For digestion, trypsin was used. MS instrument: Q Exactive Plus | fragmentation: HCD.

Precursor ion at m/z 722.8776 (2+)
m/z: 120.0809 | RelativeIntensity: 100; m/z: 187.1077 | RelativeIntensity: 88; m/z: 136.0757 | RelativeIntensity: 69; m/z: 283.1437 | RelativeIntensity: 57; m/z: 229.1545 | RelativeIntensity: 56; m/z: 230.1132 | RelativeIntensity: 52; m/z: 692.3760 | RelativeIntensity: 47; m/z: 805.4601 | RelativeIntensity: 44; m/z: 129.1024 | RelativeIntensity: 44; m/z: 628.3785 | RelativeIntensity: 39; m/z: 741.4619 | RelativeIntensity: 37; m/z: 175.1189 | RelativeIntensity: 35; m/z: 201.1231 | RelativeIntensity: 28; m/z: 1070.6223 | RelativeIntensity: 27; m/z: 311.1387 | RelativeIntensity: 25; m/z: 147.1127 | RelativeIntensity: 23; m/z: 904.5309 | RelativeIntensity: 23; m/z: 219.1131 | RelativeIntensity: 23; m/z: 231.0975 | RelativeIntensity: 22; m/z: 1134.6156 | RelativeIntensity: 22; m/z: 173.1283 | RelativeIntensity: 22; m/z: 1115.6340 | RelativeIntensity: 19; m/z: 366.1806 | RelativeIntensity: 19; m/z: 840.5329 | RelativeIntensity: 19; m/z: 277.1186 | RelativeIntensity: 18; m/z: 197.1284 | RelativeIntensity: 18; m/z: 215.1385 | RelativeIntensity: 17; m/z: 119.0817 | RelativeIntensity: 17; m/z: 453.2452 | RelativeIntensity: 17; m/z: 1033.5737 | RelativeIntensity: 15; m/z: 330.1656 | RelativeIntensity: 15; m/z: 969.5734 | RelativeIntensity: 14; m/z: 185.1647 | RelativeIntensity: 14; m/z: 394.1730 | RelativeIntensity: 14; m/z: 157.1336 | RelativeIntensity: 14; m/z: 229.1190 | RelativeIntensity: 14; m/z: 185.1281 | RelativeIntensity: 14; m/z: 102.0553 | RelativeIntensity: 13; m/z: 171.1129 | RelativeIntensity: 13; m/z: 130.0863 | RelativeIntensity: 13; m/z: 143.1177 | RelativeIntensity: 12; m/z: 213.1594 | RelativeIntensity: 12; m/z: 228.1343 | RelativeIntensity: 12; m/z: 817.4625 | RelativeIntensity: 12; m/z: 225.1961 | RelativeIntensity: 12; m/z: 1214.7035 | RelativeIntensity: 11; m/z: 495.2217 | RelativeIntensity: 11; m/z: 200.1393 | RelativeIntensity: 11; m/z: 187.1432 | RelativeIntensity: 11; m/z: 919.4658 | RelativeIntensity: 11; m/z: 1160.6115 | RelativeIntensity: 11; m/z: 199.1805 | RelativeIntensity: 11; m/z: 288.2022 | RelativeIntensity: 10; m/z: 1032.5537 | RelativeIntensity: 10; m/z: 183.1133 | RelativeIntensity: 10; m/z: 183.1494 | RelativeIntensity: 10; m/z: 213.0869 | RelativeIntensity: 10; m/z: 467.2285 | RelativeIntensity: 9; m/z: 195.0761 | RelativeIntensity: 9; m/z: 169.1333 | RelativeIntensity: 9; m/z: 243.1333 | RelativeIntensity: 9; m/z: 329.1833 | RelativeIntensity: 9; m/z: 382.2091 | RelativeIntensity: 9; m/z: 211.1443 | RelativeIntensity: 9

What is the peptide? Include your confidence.
FYTEVLGM(+15.99)SLLR
Confidence in the match: 0.99
Alternative assignments: none

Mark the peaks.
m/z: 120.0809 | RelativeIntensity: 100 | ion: imm. F; m/z: 187.1077 | RelativeIntensity: 88 | ion: unassigned; m/z: 136.0757 | RelativeIntensity: 69 | ion: imm. Y; m/z: 283.1437 | RelativeIntensity: 57 | ion: a2; m/z: 229.1545 | RelativeIntensity: 56 | ion: unassigned; m/z: 230.1132 | RelativeIntensity: 52 | ion: unassigned; m/z: 692.3760 | RelativeIntensity: 47 | ion: y6; m/z: 805.4601 | RelativeIntensity: 44 | ion: y7; m/z: 129.1024 | RelativeIntensity: 44 | ion: unassigned; m/z: 628.3785 | RelativeIntensity: 39 | ion: y6-CH4SO; m/z: 741.4619 | RelativeIntensity: 37 | ion: y7-CH4SO; m/z: 175.1189 | RelativeIntensity: 35 | ion: y1; m/z: 201.1231 | RelativeIntensity: 28 | ion: unassigned; m/z: 1070.6223 | RelativeIntensity: 27 | ion: y10-CH4SO; m/z: 311.1387 | RelativeIntensity: 25 | ion: b2; m/z: 147.1127 | RelativeIntensity: 23 | ion: unassigned; m/z: 904.5309 | RelativeIntensity: 23 | ion: y8; m/z: 219.1131 | RelativeIntensity: 23 | ion: unassigned; m/z: 231.0975 | RelativeIntensity: 22 | ion: unassigned; m/z: 1134.6156 | RelativeIntensity: 22 | ion: y10; m/z: 173.1283 | RelativeIntensity: 22 | ion: unassigned; m/z: 1115.6340 | RelativeIntensity: 19 | ion: unassigned; m/z: 366.1806 | RelativeIntensity: 19 | ion: unassigned; m/z: 840.5329 | RelativeIntensity: 19 | ion: y8-CH4SO; m/z: 277.1186 | RelativeIntensity: 18 | ion: unassigned; m/z: 197.1284 | RelativeIntensity: 18 | ion: unassigned; m/z: 215.1385 | RelativeIntensity: 17 | ion: unassigned; m/z: 119.0817 | RelativeIntensity: 17 | ion: unassigned; m/z: 453.2452 | RelativeIntensity: 17 | ion: unassigned; m/z: 1033.5737 | RelativeIntensity: 15 | ion: y9; m/z: 330.1656 | RelativeIntensity: 15 | ion: internal TEV; m/z: 969.5734 | RelativeIntensity: 14 | ion: y9-CH4SO; m/z: 185.1647 | RelativeIntensity: 14 | ion: unassigned; m/z: 394.1730 | RelativeIntensity: 14 | ion: b3-H2O; m/z: 157.1336 | RelativeIntensity: 14 | ion: unassigned; m/z: 229.1190 | RelativeIntensity: 14 | ion: unassigned; m/z: 185.1281 | RelativeIntensity: 14 | ion: unassigned; m/z: 102.0553 | RelativeIntensity: 13 | ion: imm. E; m/z: 171.1129 | RelativeIntensity: 13 | ion: unassigned; m/z: 130.0863 | RelativeIntensity: 13 | ion: unassigned; m/z: 143.1177 | RelativeIntensity: 12 | ion: unassigned; m/z: 213.1594 | RelativeIntensity: 12 | ion: unassigned; m/z: 228.1343 | RelativeIntensity: 12 | ion: unassigned; m/z: 817.4625 | RelativeIntensity: 12 | ion: unassigned; m/z: 225.1961 | RelativeIntensity: 12 | ion: unassigned; m/z: 1214.7035 | RelativeIntensity: 11 | ion: unassigned; m/z: 495.2217 | RelativeIntensity: 11 | ion: unassigned; m/z: 200.1393 | RelativeIntensity: 11 | ion: unassigned; m/z: 187.1432 | RelativeIntensity: 11 | ion: unassigned; m/z: 919.4658 | RelativeIntensity: 11 | ion: unassigned; m/z: 1160.6115 | RelativeIntensity: 11 | ion: unassigned; m/z: 199.1805 | RelativeIntensity: 11 | ion: unassigned; m/z: 288.2022 | RelativeIntensity: 10 | ion: y2; m/z: 1032.5537 | RelativeIntensity: 10 | ion: unassigned; m/z: 183.1133 | RelativeIntensity: 10 | ion: unassigned; m/z: 183.1494 | RelativeIntensity: 10 | ion: unassigned; m/z: 213.0869 | RelativeIntensity: 10 | ion: unassigned; m/z: 467.2285 | RelativeIntensity: 9 | ion: unassigned; m/z: 195.0761 | RelativeIntensity: 9 | ion: unassigned; m/z: 169.1333 | RelativeIntensity: 9 | ion: unassigned; m/z: 243.1333 | RelativeIntensity: 9 | ion: unassigned; m/z: 329.1833 | RelativeIntensity: 9 | ion: unassigned; m/z: 382.2091 | RelativeIntensity: 9 | ion: unassigned; m/z: 211.1443 | RelativeIntensity: 9 | ion: unassigned

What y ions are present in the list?
y1, y2, y6, y7, y8, y9 and y10.

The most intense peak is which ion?
The ion imm. F accounts for m/z 120.0809: the immonium ion of phenylalanine.

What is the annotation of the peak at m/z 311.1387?
Peak m/z 311.1387 -> b2: the first 2 residues (FY), charge 1+.

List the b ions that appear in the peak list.
b2.